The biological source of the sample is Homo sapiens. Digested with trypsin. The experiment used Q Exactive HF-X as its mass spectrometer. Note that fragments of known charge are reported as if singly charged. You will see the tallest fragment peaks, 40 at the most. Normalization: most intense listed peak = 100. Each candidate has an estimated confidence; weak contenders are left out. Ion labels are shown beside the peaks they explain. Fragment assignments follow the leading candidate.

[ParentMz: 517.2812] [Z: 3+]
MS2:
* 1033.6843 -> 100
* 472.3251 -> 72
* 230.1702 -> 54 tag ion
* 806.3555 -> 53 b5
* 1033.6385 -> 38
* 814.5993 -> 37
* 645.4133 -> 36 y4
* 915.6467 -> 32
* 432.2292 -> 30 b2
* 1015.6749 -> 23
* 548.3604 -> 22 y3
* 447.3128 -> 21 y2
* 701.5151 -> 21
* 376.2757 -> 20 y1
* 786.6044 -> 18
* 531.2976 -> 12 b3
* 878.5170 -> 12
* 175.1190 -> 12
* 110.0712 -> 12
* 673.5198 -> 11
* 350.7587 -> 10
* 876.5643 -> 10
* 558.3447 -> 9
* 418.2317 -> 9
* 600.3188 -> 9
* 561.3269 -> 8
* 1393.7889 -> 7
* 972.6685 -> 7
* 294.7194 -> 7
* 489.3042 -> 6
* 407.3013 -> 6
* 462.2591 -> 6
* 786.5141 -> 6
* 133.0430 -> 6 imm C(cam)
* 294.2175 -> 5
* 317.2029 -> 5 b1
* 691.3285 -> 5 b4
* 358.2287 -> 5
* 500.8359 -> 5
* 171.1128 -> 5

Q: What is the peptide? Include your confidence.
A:
* (+229.16)-SDVC(+57.02)DVPTAK(+229.16): 99%

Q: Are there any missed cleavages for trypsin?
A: Missed sites: 0.

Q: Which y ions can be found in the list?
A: y1, y2, y3 and y4.